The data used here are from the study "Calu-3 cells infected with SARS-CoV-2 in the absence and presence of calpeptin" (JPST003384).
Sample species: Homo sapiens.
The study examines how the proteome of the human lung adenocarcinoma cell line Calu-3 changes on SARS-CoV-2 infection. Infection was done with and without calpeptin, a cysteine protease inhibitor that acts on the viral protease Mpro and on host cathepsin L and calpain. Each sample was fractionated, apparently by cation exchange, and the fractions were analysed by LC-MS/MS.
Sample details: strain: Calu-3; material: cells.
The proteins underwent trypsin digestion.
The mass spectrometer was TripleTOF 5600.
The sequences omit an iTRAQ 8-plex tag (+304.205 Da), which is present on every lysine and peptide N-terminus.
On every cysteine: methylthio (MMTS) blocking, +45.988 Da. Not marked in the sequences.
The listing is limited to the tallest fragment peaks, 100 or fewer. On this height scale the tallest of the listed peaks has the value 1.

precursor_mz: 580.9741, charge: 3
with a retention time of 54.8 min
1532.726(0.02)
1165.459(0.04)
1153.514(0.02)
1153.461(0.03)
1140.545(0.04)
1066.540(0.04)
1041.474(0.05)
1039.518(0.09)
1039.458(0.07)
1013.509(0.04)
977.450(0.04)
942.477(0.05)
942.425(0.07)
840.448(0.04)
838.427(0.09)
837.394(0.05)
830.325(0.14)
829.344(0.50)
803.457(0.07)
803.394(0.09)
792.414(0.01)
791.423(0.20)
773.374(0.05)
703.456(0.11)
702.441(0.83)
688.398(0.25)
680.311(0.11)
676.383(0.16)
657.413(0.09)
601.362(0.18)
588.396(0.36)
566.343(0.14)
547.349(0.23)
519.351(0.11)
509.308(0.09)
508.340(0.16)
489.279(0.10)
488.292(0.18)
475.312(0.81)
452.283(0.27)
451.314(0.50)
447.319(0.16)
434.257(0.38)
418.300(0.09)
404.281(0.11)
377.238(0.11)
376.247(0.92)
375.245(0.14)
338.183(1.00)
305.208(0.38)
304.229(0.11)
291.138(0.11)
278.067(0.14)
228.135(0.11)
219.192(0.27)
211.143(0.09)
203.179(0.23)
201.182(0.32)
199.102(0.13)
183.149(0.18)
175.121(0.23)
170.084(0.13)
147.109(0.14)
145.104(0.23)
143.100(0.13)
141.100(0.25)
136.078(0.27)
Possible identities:
1) AVLNPLCQVDYR 99%
Elemental formula: C69[13C]7H125N20[15N]O21S2 | Monoisotopic mass: 1739.9006 Da | Intensity explained: 44% | Bonds covered: 8 of 11 | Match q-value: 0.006 | Order not shown by the fragments: C7-D10
Fragment matches:
136.078 imm(Y)
175.121 y1
183.149 int. PL-CO
211.143 int. PL
228.135 int. LN
338.183 y2
376.247 b1
447.319 a2
475.312 b2
588.396 b3
702.441 b4
829.344 y6
942.425 y7
1039.458 y8
1153.514 y9